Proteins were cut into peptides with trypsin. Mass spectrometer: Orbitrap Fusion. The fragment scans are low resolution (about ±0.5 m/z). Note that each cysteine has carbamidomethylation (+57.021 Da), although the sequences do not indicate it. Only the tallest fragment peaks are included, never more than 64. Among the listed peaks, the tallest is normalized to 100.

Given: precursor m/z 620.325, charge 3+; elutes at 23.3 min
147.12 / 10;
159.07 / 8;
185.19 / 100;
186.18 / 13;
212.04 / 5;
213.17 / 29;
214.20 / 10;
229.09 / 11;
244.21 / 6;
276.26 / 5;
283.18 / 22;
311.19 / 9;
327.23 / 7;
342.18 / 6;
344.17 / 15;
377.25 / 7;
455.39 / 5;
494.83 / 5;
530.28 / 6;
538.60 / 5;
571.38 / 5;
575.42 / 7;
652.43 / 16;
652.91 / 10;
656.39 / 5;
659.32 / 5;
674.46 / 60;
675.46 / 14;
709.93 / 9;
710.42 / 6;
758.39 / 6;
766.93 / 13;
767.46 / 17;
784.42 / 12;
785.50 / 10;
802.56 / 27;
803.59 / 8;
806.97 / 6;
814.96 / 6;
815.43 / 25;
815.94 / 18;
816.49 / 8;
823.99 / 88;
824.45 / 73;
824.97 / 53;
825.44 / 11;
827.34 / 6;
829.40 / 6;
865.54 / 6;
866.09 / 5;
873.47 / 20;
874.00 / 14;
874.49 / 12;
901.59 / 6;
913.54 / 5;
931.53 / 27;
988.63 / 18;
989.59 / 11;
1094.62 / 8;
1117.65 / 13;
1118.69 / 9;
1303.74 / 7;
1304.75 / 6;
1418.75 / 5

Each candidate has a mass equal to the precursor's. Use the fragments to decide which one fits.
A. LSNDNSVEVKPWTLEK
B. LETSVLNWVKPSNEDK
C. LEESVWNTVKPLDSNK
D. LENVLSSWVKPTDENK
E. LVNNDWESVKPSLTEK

Answer: E
Counting the matched b and y ions gives 4 for A, 5 for B, 2 for C, 3 for D and 18 for E.

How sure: very high
Ions assigned:
- y1, 147.12
- imm W, 159.07
- a2, 185.19
- b2, 213.17
- y2, 276.26
- b3, 327.23
- y3, 377.25
- y9++, 494.83
- y11++, 652.43
- y6-H2O, 656.39
- y6, 674.46
- y6 isotope, 675.46
- y12++, 709.93
- y13++, 766.93
- y7, 802.56
- y7 isotope, 803.59
- y14-H2O++, 814.96
- y14++, 823.99
- y15++, 873.47
- y8, 901.59
- y9, 988.63
- y9 isotope, 989.59
- y10, 1117.65
- y10 isotope, 1118.69
- y11, 1303.74
- y11 isotope, 1304.75
- y12, 1418.75